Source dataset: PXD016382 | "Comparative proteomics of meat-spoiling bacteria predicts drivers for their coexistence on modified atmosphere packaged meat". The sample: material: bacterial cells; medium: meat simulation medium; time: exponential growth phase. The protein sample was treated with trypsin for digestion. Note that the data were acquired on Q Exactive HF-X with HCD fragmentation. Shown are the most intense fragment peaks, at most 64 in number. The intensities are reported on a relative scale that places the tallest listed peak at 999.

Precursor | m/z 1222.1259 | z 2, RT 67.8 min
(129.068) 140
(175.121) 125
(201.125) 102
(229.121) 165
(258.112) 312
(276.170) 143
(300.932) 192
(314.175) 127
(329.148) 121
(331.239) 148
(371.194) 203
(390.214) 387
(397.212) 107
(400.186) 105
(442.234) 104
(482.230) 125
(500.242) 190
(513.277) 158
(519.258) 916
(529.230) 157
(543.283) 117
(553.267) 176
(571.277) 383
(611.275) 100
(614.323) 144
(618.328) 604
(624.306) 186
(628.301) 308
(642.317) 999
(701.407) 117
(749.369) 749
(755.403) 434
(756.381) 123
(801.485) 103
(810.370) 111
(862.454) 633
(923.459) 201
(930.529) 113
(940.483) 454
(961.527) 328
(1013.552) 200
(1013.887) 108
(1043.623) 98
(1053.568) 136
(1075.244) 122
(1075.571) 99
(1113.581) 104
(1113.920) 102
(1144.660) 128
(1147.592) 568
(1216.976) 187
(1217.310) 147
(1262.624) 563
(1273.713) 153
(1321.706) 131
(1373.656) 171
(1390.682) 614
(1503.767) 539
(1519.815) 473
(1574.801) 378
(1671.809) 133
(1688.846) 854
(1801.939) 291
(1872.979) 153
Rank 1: GAELEAAINALQDGEVLMVENTR
How sure: 0.99
Elemental formula: C102H171N29O38S
Intensity explained: 76%
Bond coverage: 20 of 22
Source protein: Phosphoglycerate kinase (pgk, A0AB35G0F9)
Species: Leuconostoc gelidum
Measured neutral mass: 2442.237 Da
Residues the ladder does not order: G1-A2, G14-E15
Identified fragments: 175.121 = y(1); 276.170 = y(2); 390.214 = y(3); 519.258 = y(4); 618.328 = y(5); 749.369 = y(6); 862.454 = y(7); 961.527 = y(8); 1147.592 = y(10); 1262.624 = y(11); 1390.682 = y(12); 1503.767 = y(13); 1574.801 = y(14); 1688.846 = y(15); 1801.939 = y(16); 1872.979 = y(17); 129.068 = b(2); 258.112 = b(3); 371.194 = b(4); 500.242 = b(5); 571.277 = b(6); 642.317 = b(7); 755.403 = b(8); 940.483 = b(10); 1053.568 = b(11); 1373.656 = y(12)-NH3; 1671.809 = y(15)-NH3; 482.230 = b(5)-H2O; 553.267 = b(6)-H2O; 624.306 = b(7)-H2O; 923.459 = b(10)-NH3; 543.283 = a(6); 614.323 = a(7); 201.125 = int. EV-CO; 229.121 = int. EV; 314.175 = int. AEL